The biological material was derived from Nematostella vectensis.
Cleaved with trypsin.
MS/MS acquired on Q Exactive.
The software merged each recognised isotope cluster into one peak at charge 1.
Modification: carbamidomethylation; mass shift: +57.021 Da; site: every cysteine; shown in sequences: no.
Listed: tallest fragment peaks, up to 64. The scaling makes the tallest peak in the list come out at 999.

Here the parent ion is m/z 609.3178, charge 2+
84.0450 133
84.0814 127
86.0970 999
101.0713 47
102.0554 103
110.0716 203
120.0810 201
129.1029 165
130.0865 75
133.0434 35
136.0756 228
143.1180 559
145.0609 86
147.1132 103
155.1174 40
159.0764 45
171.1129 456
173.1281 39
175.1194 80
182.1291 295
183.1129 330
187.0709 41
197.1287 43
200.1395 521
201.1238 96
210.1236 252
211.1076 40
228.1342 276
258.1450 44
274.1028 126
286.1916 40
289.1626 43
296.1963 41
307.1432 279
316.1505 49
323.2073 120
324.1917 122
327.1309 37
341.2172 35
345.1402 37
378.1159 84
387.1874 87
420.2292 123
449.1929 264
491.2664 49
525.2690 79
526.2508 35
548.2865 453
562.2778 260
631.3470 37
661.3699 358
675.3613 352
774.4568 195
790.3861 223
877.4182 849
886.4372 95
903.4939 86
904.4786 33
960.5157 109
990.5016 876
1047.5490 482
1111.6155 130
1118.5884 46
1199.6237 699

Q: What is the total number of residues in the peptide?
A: A total of 10 residues.

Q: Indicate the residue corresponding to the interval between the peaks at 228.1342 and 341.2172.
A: gap=113.0830; residue=leucine or isoleucine (L/I); residue mass=113.0841

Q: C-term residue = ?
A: Arginine (R).

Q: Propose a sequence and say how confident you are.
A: QVISDLLCNR
Chance of being right: 0.99

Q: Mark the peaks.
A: 84.0450: Imm-Q-NH3, 86.0970: Imm-L/I, 101.0713: a1, 133.0434: Imm-C(cam), 173.1281: internal IS-CO, 175.1194: y1, 183.1129: internal IS-H2O, 200.1395: a2, 201.1238: internal IS, 210.1236: b2-H2O, 211.1076: b2-NH3, 228.1342: b2, 289.1626: y2, 316.1505: internal ISD, 323.2073: b3-H2O, 324.1917: b3-NH3, 341.2172: b3, 387.1874: y6-NH3++, 449.1929: y3, 525.2690: b5-H2O, 526.2508: b5-NH3, 562.2778: y4, 675.3613: y5, 790.3861: y6, 877.4182: y7, 990.5016: y8

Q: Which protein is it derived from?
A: DNA polymerase (NEMVEDRAFT_v1g233970, A7RH52), residues 853 to 862.

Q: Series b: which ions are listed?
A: b2 and b3.